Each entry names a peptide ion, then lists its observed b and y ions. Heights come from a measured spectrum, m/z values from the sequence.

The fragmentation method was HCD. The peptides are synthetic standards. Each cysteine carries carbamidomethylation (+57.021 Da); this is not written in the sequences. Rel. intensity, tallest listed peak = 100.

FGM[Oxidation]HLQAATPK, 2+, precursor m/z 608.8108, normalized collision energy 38
147.113; 24 = y1
205.097; 9 = b2
244.166; 100 = y2
345.213; 12 = y3
352.133; 5 = b3
365.671; 1 = b6²⁺
401.189; 2 = b7²⁺
416.250; 2 = y4
433.248; 11 = y8²⁺
436.708; 1 = b8²⁺
487.287; 6 = y5
489.191; 7 = b4
506.766; 1 = y9²⁺
535.277; 2 = y10²⁺
602.276; 11 = b5
615.346; 11 = y6
728.430; 13 = y7
730.334; 7 = b6
801.371; 8 = b7
865.489; 7 = y8
872.408; 5 = b8
973.456; 2 = b9

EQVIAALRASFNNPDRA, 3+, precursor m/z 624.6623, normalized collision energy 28
246.156; 3 = y2
258.108; 17 = b2
357.177; 8 = b3
458.236; 4 = y4
470.261; 1 = b4
572.279; 1 = y5
574.284; 5 = y10²⁺
630.826; 16 = y11²⁺
666.344; 37 = y12²⁺
686.322; 2 = y6
701.863; 100 = y13²⁺
758.405; 72 = y14²⁺
807.939; 54 = y15²⁺
833.390; 2 = y7

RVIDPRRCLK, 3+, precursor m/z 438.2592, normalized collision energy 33
147.113; 4 = y1
256.177; 1 = b2
260.197; 1 = y2
366.719; 1 = y5²⁺
369.261; 2 = b3
415.245; 100 = y6²⁺
420.228; 1 = y3
484.288; 68 = b4
576.329; 1 = y4

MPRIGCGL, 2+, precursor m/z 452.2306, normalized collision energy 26
132.102; 13 = y1
189.123; 14 = y2
229.101; 1 = b2
278.157; 1 = b5²⁺
349.154; 3 = y3
358.173; 3 = b6²⁺
385.202; 6 = b3
386.710; 28 = y7²⁺
406.175; 2 = y4
498.286; 4 = b4
519.260; 3 = y5
675.361; 12 = y6
715.338; 16 = b6
772.413; 100 = y7

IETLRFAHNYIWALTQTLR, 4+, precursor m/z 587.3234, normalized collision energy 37
175.119; 50 = y1
389.251; 29 = y3
517.309; 49 = y4
541.791; 100 = b9²⁺
618.357; 78 = y5
623.322; 93 = b10²⁺
679.864; 44 = b11²⁺
731.441; 21 = y6
772.904; 17 = b12²⁺
802.478; 14 = y7
808.423; 55 = b13²⁺
831.472; 20 = b7
968.531; 19 = b8

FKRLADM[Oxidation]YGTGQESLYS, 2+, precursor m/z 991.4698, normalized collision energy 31
269.113; 79 = y2
432.272; 18 = b3
545.356; 11 = b4
616.393; 22 = b5
628.808; 12 = b11²⁺
692.838; 52 = b12²⁺
731.420; 92 = b6
757.359; 70 = b13²⁺
783.352; 36 = y7
800.875; 100 = b14²⁺
857.417; 51 = b15²⁺
878.455; 17 = b7
938.949; 45 = b16²⁺
1041.519; 38 = b8
1098.540; 24 = b9
1199.588; 29 = b10
1256.609; 21 = b11
1384.668; 10 = b12
1513.710; 18 = b13
1713.827; 10 = b15

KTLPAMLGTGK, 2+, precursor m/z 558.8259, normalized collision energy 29
147.113; 6 = y1
204.134; 4 = y2
230.150; 7 = b2
305.182; 2 = y3
343.234; 14 = b3
362.203; 8 = y4
387.713; 8 = y8²⁺
444.255; 5 = y9²⁺
475.287; 6 = y5
606.328; 5 = y6
642.364; 2 = b6
677.365; 6 = y7
755.448; 2 = b7
774.418; 100 = y8
812.470; 1 = b8
887.502; 33 = y9
913.518; 2 = b9
970.539; 8 = b10
988.550; 46 = y10

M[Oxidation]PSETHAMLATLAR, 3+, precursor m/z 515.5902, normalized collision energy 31
175.119; 20 = y1
230.648; 4 = y4²⁺
245.095; 8 = b2
246.156; 12 = y2
350.142; 37 = b6²⁺
359.240; 15 = y3
385.661; 39 = b7²⁺
451.181; 13 = b8²⁺
460.288; 66 = y4
492.276; 16 = y9²⁺
507.723; 5 = b9²⁺
531.325; 100 = y5
542.800; 13 = y10²⁺
607.322; 8 = y11²⁺
644.409; 80 = y6
650.838; 37 = y12²⁺
699.364; 58 = y13²⁺
770.314; 8 = b7
775.449; 60 = y7
846.487; 49 = y8
901.354; 3 = b8
983.545; 6 = y9
1084.593; 5 = y10